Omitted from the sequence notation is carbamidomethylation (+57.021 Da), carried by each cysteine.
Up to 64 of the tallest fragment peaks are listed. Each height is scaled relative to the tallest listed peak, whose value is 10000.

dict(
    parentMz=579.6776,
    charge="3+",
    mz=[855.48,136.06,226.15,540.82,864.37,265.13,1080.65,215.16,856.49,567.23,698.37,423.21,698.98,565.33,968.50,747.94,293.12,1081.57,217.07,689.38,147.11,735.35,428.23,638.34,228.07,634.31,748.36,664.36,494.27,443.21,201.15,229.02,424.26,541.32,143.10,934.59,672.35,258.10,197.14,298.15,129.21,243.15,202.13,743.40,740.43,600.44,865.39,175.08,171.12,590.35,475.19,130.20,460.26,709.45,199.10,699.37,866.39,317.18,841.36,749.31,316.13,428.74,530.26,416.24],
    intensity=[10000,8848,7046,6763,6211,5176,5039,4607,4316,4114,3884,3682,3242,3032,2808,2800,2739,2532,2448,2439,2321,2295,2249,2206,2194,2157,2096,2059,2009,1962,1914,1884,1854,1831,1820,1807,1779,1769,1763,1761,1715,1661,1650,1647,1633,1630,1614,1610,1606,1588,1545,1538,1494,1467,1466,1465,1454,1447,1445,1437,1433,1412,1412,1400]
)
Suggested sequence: ELVESVPKPLKEGIAK (prob. 0.90)
Modifications: none
Elemental formula: C79H137N19O24
Share of listed intensity explained: 34%
Cleavages seen: 7 of 15
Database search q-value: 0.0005
Protein match: Large ribosomal subunit protein bL12 (rplL, Q119S9)
Organism: Trichodesmium erythraeum
Precursor neutral mass: 1736.011 Da
Residues the ladder does not order: E1-L2, P7-K8, P9-A15
Ions assigned: [(147.11, "y1+"), (201.15, "y2-NH3+"), (215.16, "a2+"), (243.15, "b2+"), (423.21, "y12+++"), (428.23, "y8++"), (540.82, "y10++"), (590.35, "y11++"), (634.31, "y12++"), (698.37, "y13++"), (740.43, "y7-H2O+"), (747.94, "y14++"), (855.48, "y8+"), (856.49, "y8+ iso1"), (1080.65, "y10+"), (1081.57, "y10+ iso1")]

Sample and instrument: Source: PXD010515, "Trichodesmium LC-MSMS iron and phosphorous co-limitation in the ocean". Organism(s): Trichodesmium erythraeum IMS101. Experimental condition: strain: IMS101. Peptides were produced with trypsin as the protease. The measurements were made on Orbitrap Fusion. MS2 resolution: low (0.5 m/z tolerance).